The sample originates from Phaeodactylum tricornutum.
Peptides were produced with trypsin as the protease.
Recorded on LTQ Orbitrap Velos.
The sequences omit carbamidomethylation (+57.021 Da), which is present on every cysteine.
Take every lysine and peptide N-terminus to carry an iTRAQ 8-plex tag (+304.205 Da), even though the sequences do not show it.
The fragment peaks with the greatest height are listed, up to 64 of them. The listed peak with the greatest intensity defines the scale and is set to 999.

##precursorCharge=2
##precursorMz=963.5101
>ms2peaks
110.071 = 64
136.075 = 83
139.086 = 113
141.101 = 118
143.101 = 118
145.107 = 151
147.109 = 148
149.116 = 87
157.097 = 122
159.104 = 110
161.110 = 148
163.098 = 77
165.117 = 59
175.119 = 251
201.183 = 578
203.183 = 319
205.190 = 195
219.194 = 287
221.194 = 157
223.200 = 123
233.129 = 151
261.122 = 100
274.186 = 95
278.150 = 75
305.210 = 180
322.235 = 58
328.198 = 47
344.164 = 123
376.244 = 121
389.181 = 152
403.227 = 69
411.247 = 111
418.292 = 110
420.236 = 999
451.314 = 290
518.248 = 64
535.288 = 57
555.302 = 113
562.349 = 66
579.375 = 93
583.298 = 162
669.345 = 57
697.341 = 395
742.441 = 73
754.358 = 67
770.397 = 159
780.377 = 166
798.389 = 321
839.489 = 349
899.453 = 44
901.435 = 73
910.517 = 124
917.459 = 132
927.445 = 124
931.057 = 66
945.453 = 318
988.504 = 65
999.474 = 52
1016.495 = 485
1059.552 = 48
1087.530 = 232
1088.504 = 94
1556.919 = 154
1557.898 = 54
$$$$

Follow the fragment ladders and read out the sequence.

Precursor (2+) at m/z 963.5101: neutral mass 1925.006 Da.

y series read C-terminus first; origin at water plus a proton (19.018):
y1 451.314: +432.296 = K(+304.21)
y2 579.375: +128.061 = Q
y3 742.441: +163.066 = Y
y4 839.489: +97.048 = P
y5 910.517: +71.028 = A
How far from the last y ion to MH+? 1015.50 = a gap (residues unknown)

b series, read from the N-terminus, starting from a proton (1.007):
b1 420.236: +419.229 = D with the terminal +304.21
b2 583.298: +163.062 = Y
b3 697.341: +114.043 = N
b4 798.389: +101.048 = T
b5 945.453: +147.064 = F
b6 1016.495: +71.042 = A
b7 1087.530: +71.035 = A

Peptide match DYNTFAAPYQK; calc. mass 1925.014 Da.

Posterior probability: 0.99
Fragment matches:
136.075: Imm-Y
233.129: internal PY-CO
261.122: internal PY
305.210: intact tag
389.181: internal PYQ
420.236: b1
451.314: y1
555.302: a2
562.349: y2-NH3
579.375: y2
583.298: b2
669.345: a3
697.341: b3
742.441: y3
770.397: a4
780.377: b4-H2O
798.389: b4
839.489: y4
910.517: y5
917.459: a5
927.445: b5-H2O
945.453: b5
988.504: a6
999.474: b6-NH3
1016.495: b6
1087.530: b7